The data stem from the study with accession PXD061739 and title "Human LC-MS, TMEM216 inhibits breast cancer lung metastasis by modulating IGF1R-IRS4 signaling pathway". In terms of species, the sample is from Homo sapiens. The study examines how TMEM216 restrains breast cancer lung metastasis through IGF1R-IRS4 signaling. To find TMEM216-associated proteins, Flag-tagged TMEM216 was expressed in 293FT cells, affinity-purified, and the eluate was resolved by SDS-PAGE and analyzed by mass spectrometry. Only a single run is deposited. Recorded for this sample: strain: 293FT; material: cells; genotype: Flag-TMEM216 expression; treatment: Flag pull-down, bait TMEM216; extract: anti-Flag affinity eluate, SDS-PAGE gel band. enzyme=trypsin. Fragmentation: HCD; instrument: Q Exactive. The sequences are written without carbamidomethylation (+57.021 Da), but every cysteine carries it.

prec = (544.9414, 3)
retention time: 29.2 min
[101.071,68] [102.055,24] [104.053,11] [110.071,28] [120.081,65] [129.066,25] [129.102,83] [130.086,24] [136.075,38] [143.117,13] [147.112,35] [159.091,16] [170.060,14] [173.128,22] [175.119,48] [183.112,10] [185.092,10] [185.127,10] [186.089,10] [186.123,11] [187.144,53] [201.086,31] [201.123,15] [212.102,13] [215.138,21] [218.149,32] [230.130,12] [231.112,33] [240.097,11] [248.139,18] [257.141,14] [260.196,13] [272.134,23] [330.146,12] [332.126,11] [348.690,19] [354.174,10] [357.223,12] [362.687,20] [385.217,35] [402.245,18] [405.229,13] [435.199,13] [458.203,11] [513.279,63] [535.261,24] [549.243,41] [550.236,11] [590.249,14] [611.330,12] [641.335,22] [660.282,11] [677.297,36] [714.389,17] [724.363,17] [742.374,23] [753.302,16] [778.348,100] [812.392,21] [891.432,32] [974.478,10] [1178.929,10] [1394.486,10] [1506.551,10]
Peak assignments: 175.12 y1 +R | 435.20 y3 +ME | 549.24 y4 +N | 677.30 y5 +Q | 778.35 y6 +T | 891.43 y7 +L | 272.13 b2 +RD | 385.22 b3 +I | 513.28 b4 +Q | 257.14 b4^2+ | 641.34 b5 +Q | 742.37 b6 +T | 660.28 y5-NH3 | 330.15 y5-H2O^2+ | 974.48 y8-H2O | 248.14 b4-H2O^2+ | 724.36 b6-H2O | 362.69 b6-H2O^2+ | 357.22 a3 | 714.39 a6 | 101.07 immonium Q | 102.06 immonium E | 104.05 immonium M
Candidate: RDIQQTLTQNMER
Conf.: almost certain, 99%
PTMs: none | Formula: C65H113N23O24S | Theoretical neutral mass: 1631.8050 Da | Error: -1.6 ppm | Backbone bonds with an ion: 10 of 12 | Source protein: Exportin-5 (XPO5, Q9HAV4) | Residues: 176-188 | Species: Homo sapiens | Neutral mass: 1631.802 Da